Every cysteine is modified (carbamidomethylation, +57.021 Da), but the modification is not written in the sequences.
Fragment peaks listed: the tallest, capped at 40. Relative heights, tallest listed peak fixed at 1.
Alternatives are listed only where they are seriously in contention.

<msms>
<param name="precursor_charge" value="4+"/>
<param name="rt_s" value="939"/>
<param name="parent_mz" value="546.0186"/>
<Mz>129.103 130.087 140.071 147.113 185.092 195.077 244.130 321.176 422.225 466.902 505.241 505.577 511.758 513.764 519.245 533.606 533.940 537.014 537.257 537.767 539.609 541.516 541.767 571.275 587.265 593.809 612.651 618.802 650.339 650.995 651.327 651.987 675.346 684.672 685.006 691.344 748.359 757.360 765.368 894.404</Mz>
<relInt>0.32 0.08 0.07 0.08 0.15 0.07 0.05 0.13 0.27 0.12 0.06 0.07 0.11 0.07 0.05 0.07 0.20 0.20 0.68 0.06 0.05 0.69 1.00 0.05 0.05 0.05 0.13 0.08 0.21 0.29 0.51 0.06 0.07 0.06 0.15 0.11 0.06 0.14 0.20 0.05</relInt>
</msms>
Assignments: y1-H2O (129.10) | y1-NH3 (130.09) | y1 (147.11) | DK internal (244.13) | y3 (321.18) | y4 (422.23) | y9 2+ (511.76) | b9-H2O 2+ (513.76) | y5-H2O (519.25) | y5 (537.26) | precursor-H2O 4+ (541.52) | precursor-NH3 4+ (541.77) | b10-H2O 2+ (571.28) | y16 3+ (612.65) | y11 2+ (618.80) | y6 (650.34) | y17 3+ (651.00) | y17 3+ isotope (651.33) | y12 2+ (675.35) | y18 3+ (684.67) | y18 3+ isotope (685.01) | b13-H2O 2+ (757.36) | y7 (765.37) | y8 (894.40)
Interpretation: ETDSDRKLVDKEDIDTSSK
Reliability: 0.99
Alternative assignments: -
Modified residues: none | Molecular formula: C88H149N25O39 | Intensity explained: 79% | Species: Homo sapiens | Precursor neutral mass: 2180.045 Da | Residues whose order the peaks leave open: S4-K7, V9-D10

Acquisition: This sample is of Homo sapiens origin. Proteolysis: trypsin. Fragmentation was done with HCD.